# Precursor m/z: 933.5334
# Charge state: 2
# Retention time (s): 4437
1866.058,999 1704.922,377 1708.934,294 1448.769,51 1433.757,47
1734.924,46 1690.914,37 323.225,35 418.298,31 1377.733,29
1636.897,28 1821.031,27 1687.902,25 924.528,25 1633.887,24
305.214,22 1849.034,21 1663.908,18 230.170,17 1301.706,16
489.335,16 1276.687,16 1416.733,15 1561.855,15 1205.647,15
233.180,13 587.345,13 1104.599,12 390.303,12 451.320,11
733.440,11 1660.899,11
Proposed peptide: (+304.21)-LATATFAGIENK(+304.21) with a sodium ion in place of a proton (+21.982 Da) (unlocalised)
Chance of being right: 0.40
Close rivals: nothing close
Precursor neutral mass: 1865.052 Da
Assigned peaks: tag ion = 305.21, a1+ = 390.30, b1+ = 418.30, y1+ = 451.32, b2+ = 489.34, precursor-H2O++ = 924.53, y7+ = 1104.60, y8+ = 1205.65, y9+ = 1276.69, b10+ = 1301.71, y10+ = 1377.73, y11+ = 1448.77, precursor+ = 1866.06

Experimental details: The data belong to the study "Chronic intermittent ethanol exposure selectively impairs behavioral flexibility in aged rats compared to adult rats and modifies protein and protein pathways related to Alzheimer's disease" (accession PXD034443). In terms of species, the sample is from Rattus norvegicus. Experimental condition: material: hippocampus; time: aged (70 weeks old at start); tmt mix: ethanol gavage and water gavage rats; fraction: 12. Digestion was done with trypsin. The mass spectrometer used for acquisition was Q Exactive HF.